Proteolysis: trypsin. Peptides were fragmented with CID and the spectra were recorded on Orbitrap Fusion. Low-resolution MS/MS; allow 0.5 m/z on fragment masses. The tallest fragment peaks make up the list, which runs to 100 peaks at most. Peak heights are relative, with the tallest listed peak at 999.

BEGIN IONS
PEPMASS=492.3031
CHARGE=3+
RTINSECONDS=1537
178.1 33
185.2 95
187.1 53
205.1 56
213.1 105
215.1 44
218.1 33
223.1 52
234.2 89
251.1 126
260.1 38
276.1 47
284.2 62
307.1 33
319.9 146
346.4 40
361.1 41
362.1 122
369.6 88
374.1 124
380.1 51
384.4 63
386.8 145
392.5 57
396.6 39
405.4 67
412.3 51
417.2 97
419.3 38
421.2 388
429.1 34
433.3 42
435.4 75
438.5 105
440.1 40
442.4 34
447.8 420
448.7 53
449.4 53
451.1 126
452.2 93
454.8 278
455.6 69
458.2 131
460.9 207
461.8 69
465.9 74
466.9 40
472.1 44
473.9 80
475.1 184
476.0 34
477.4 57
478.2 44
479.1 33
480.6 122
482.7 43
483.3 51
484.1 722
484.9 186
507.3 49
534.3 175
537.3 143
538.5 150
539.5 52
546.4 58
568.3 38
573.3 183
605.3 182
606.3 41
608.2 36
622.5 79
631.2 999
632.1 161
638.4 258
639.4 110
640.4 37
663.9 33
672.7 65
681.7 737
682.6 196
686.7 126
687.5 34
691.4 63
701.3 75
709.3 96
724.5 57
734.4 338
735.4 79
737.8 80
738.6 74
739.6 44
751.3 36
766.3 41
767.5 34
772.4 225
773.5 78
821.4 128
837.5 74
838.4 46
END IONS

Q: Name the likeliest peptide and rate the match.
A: ITGQKPIVTYARK (confidence 99%)

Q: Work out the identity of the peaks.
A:
374.1: y3
537.3: y4
638.4: y5
319.9: y5²⁺
538.5: y9²⁺
631.2: y11²⁺
421.2: y11³⁺
681.7: y12²⁺
454.8: y12³⁺
215.1: b2
837.5: b8
460.9: b9-H2O²⁺
369.6: y6²⁺ or b7²⁺
639.4: y5+i
838.4: b8+i

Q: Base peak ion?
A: The peak at m/z 631.2 belongs to y11²⁺, i.e. the last 11 residues (GQKPIVTYARK), charge 2+.

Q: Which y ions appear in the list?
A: y3, y4, y5, y9, y11 and y12.

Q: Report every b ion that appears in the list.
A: b2 and b8.

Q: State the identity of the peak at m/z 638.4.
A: m/z 638.4 represents y5, namely the last 5 residues (TYARK), charge 1+.